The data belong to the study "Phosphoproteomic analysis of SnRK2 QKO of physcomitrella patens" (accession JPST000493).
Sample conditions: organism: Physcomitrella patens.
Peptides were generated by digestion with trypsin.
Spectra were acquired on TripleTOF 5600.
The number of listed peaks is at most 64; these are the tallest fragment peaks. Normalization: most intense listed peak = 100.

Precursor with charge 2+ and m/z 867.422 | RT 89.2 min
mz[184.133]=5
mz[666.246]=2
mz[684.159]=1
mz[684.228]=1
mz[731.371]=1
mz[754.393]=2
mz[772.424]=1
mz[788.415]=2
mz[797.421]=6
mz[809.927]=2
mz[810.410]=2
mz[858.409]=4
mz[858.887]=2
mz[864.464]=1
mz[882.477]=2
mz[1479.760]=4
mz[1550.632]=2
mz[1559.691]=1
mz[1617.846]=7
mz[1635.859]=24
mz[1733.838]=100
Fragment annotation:
731.371  b14-H3PO4++
754.393  y7-H3PO4
858.409  parent-H2O++
864.464  b8-H2O
882.477  b8
1559.691  b14
1733.838  parent
Ranked matches: {"SAERPILDRPT[Phospho]GADR": "about even", "S[Phospho]AERPILDRPTGADR": "less likely"}